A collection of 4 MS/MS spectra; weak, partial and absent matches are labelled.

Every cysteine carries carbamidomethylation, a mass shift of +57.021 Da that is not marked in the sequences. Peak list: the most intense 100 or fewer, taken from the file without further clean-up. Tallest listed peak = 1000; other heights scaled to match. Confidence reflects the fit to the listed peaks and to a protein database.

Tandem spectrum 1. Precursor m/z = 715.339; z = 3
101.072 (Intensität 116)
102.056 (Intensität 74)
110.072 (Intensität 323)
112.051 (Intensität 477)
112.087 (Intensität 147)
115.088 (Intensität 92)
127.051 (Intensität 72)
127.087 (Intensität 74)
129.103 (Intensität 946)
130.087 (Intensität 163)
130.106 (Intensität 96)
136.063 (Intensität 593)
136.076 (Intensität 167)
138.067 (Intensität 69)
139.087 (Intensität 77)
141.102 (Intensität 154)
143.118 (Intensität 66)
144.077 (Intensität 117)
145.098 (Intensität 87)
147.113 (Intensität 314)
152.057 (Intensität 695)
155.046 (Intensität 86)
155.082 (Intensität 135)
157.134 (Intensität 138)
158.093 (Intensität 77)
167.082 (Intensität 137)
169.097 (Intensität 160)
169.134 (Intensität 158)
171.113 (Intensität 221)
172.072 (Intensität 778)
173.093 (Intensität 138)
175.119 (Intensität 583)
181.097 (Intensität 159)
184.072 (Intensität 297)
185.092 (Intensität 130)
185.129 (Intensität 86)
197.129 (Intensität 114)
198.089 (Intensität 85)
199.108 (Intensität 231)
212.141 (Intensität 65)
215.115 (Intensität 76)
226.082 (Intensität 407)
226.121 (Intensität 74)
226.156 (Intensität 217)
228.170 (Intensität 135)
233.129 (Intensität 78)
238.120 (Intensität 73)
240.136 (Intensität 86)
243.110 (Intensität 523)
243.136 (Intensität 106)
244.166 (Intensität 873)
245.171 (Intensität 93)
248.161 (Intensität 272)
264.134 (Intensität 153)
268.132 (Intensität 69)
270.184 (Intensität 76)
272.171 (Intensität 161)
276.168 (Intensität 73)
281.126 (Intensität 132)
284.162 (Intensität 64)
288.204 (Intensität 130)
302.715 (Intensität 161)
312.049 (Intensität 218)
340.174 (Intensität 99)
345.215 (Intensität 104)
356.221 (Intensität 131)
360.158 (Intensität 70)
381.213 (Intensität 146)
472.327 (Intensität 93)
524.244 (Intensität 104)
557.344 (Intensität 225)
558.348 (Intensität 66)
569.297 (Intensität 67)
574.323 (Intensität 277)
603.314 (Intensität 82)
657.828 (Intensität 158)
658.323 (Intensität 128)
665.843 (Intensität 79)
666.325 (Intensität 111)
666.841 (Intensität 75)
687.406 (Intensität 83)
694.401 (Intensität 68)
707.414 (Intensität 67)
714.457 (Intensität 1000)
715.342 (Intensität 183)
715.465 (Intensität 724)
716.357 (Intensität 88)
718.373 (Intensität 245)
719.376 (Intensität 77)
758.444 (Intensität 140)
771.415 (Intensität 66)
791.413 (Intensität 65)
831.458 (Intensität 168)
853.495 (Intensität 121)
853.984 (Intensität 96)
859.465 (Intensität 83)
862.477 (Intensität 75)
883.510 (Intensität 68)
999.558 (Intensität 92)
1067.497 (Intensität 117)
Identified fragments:
147.113: y1 +K
244.166: y2 +P
345.215: y3 +T
574.323: y6 +GAT
687.406: y7 +L
758.444: y8 +A
658.323: y19+++
172.072: b2 +NG
243.110: b3 +A
524.244: b10++
129.103: y1-H2O
130.087: y1-NH3
226.156: y2-H2O
999.558: y11-H3PO4
155.046: b2-NH3
226.082: b3-NH3
144.077: a2
215.115: a3
715.342: parent+++
226.121: int GAP
130.106: y1-H2O isotope
245.171: y2 isotope
ID: NGAPTIS[+79.9663]PTKS[+79.9663]ATALGATTPK (toss-up, 55%) / NGAPTISPT[+79.9663]KS[+79.9663]ATALGATTPK (long shot, 10%) / NGAPTIS[+79.9663]PT[+79.9663]KSATALGATTPK (long shot, 10%) / NGAPTIS[+79.9663]PTKSAT[+79.9663]ALGATTPK (long shot, 10%)
Positional isomers that this scan does not fully resolve.

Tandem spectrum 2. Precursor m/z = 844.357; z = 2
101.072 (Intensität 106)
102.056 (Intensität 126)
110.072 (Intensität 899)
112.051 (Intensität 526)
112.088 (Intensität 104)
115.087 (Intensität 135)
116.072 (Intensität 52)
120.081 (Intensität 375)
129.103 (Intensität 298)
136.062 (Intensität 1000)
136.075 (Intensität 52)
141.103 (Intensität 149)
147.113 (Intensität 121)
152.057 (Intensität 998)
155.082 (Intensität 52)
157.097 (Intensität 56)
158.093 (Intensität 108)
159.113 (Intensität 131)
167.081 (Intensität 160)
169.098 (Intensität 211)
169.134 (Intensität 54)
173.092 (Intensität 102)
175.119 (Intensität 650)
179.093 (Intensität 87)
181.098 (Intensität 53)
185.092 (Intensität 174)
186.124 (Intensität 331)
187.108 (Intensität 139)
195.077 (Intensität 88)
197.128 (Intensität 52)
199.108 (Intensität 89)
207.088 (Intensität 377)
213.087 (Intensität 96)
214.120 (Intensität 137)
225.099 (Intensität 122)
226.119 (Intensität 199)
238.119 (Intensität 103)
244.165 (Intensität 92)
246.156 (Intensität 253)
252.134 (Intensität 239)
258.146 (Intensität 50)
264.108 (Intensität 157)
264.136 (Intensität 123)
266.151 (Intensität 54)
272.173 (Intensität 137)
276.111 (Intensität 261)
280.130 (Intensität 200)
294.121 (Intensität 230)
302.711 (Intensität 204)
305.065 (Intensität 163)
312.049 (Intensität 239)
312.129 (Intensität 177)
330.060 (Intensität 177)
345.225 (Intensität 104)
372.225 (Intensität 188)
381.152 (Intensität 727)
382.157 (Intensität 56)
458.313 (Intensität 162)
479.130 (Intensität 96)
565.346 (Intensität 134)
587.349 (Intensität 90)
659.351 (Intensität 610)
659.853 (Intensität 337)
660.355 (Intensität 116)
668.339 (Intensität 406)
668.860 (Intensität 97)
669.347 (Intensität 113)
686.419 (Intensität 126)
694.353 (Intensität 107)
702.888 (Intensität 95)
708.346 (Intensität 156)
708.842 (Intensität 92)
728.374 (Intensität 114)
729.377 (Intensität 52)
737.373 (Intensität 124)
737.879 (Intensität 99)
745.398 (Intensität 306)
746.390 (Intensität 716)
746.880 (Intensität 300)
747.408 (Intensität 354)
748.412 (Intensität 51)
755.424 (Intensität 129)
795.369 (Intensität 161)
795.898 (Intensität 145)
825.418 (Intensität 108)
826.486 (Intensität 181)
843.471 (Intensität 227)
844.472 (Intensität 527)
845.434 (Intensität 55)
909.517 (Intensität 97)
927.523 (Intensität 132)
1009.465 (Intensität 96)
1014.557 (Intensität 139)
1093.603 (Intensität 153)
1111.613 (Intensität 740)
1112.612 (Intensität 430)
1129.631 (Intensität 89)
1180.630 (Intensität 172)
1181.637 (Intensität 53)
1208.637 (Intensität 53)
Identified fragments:
175.119: y1 +R
246.156: y2 +A
345.225: y3 +V
458.313: y4 +L
587.349: y5 +E
686.419: y6 +V
312.129: b3 +SSH
479.130: b4 +S[+79.9663]
158.093: y1-NH3
826.486: y8-H3PO4
927.523: y9-H3PO4
1014.557: y10-H3PO4
1111.613: y11-H3PO4
708.346: y13-H3PO4++
294.121: b3-H2O
381.152: b4-H3PO4
795.369: parent-H3PO4++
102.056: immonium E
110.072: immonium H
112.088: immonium R-NH3
382.157: b4-H3PO4 isotope
708.842: y13-H3PO4++ isotope
1112.612: y11-H3PO4 isotope
ID: SSHS[+79.9663]PSTAS[+79.9663]VELVAR (very likely, 95%)
Monoisotopic mass: 1686.7015 Da

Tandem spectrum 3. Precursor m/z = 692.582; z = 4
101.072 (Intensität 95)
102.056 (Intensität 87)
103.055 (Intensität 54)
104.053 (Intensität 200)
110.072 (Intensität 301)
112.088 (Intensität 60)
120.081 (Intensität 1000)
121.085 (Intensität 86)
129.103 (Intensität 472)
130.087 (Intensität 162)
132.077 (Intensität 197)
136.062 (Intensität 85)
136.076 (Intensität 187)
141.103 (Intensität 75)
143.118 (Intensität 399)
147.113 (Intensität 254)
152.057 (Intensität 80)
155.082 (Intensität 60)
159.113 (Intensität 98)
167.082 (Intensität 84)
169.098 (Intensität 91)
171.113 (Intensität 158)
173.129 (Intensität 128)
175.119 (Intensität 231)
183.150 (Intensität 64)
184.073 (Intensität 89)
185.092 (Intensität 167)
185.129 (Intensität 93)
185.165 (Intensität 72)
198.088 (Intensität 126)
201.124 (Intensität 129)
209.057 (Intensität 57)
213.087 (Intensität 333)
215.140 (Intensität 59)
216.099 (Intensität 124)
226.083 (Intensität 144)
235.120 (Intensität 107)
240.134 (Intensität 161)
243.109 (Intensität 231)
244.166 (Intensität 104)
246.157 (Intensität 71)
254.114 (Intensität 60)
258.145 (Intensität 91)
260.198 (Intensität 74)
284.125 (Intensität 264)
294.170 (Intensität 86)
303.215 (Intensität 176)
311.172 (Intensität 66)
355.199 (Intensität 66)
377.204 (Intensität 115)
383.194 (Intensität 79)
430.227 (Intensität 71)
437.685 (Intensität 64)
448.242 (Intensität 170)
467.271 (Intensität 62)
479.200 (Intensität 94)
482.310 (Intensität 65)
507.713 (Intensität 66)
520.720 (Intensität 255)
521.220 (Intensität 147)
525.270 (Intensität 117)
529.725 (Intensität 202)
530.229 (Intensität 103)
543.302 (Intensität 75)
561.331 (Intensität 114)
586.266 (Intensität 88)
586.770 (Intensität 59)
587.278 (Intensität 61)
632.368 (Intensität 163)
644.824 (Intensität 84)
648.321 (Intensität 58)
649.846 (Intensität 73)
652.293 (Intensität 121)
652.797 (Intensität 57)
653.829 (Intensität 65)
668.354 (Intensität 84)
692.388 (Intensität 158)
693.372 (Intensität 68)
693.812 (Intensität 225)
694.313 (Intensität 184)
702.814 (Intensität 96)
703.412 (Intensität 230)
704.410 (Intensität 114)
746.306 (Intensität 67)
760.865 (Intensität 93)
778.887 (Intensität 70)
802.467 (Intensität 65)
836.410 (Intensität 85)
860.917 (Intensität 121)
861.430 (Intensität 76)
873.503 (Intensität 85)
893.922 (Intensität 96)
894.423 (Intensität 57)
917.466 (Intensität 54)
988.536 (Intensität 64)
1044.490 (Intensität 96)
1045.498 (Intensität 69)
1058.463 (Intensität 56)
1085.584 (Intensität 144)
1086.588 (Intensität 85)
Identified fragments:
147.113: y1 +K
377.204: y3 +TE
448.242: y4 +A
561.331: y5 +I
632.368: y6 +A
703.412: y7 +A
802.467: y8 +V
873.503: y9 +A
988.536: y10 +D
1085.584: y11 +P
543.302: y11++
294.170: b2 +RH
746.306: b6
437.685: b7++ +Q
652.293: b11++
702.814: b12++ +T
129.103: y1-H2O
130.087: y1-NH3
258.145: y2-H2O
430.227: y4-H2O
648.321: b6-H3PO4
479.200: b8-H2O++
1058.463: b9-H2O
529.725: b9-H2O++
586.266: b10-H2O++
653.829: b12-H3PO4++
284.125: int PDA
383.194: int PDAV
525.270: int PDAVAA
101.072: immonium Q
102.056: immonium E
104.053: immonium M
110.072: immonium H
112.088: immonium R-NH3
120.081: immonium F
121.085: immonium F isotope
530.229: b9-H2O++ isotope
586.770: b10-H2O++ isotope
587.278: b10-H2O++ 2nd isotope
652.797: b11++ isotope
704.410: y7 isotope
1086.588: y11 isotope
ID: RHS[+79.9663]GLDQTTINTMFPDAVAAIATEK (very likely, 90%)
Monoisotopic mass: 2766.3048 Da

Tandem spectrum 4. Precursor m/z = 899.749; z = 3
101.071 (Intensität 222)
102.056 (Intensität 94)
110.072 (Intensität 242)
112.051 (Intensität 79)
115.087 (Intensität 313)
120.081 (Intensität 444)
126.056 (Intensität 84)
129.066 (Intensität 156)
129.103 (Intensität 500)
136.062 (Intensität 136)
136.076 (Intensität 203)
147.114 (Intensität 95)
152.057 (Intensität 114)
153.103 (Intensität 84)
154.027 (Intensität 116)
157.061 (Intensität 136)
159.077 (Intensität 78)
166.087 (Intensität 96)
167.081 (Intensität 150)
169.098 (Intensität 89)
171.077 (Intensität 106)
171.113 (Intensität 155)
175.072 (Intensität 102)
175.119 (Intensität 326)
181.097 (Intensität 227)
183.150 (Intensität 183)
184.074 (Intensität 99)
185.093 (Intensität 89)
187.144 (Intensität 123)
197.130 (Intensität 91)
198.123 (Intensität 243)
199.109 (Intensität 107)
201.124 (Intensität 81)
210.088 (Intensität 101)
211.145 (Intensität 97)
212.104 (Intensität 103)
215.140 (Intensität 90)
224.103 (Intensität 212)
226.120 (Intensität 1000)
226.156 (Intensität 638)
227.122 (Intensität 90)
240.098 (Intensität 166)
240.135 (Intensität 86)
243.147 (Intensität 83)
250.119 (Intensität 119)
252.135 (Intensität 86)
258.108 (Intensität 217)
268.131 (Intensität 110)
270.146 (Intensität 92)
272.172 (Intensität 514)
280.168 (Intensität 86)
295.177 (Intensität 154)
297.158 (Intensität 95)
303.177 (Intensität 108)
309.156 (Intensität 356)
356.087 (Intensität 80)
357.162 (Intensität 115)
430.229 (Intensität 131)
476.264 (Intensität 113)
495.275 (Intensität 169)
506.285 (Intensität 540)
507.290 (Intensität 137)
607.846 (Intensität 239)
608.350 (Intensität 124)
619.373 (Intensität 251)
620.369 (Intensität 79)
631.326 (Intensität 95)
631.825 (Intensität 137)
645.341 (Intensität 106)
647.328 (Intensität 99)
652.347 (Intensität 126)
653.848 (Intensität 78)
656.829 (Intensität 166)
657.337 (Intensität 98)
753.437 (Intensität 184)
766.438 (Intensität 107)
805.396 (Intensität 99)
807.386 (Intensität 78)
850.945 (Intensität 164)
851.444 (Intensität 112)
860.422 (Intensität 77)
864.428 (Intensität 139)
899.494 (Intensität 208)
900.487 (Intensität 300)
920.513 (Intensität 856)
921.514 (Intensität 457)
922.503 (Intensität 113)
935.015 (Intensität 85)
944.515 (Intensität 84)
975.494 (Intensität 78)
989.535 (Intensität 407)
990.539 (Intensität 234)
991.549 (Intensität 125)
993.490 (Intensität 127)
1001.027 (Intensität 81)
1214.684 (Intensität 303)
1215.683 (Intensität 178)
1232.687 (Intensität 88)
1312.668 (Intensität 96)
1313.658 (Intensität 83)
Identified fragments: none made
ID: unknown

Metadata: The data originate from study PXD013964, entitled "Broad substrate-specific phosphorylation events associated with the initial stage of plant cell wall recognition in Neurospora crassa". Sample: Neurospora crassa. The instrument in this experiment was Q Exactive.